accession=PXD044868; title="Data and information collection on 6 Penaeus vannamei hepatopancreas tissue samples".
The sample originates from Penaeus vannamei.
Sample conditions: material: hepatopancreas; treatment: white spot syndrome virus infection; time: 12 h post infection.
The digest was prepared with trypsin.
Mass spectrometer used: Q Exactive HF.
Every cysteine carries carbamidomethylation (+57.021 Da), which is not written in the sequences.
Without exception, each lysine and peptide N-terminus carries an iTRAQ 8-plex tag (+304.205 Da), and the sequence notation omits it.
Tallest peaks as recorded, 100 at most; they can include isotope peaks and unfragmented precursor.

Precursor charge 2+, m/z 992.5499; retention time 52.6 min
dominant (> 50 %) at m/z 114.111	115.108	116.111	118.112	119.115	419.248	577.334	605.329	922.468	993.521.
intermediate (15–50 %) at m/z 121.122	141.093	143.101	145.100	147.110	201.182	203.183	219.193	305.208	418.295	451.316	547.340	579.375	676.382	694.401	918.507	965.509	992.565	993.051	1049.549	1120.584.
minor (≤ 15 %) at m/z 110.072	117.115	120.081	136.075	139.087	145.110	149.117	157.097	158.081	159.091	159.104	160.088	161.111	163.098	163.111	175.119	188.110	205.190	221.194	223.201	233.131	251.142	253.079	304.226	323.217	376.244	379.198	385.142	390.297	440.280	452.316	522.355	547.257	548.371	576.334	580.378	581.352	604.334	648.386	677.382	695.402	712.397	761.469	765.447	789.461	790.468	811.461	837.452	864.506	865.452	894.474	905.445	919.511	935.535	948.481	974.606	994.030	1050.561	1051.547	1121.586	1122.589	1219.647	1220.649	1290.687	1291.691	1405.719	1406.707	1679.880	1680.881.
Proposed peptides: {"LEEIEMAVAN(deam)GAK": "confident"}
Mass error: +2.2 ppm
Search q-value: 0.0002
Taxon: Penaeus vannamei
Observed mass: 1983.085 Da
Peaks accounted for: tag reporter (114.111) | tag reporter (116.111) | tag reporter (115.108) | tag reporter (118.112) | tag reporter (119.115) | y3 (579.375) | b1 (418.295) | tag reporter (121.122) | y1 (451.316) | b3 (676.382) | b5 (918.507) | b2 (547.340) | y4 (694.401) | b7 (1120.584) | b6 (1049.549) | b4 (789.461) | b7 isotope (1121.586) | b8 (1219.647) | y5 (765.447) | y3 isotope (580.378) | b5 isotope (919.511) | b3 isotope (677.382) | b6 isotope (1050.561) | b9 (1290.687) | y6 (864.506) | a1 (390.297) | a3 (648.386) | b10 (1405.719) | y7 (935.535) | b4 isotope (790.468) | b8 isotope (1220.649) | y2 (522.355) | y4 isotope (695.402) | y1 isotope (452.316) | b9 isotope (1291.691) | b7 2nd isotope (1122.589) | tag reporter (117.115) | a4 (761.469)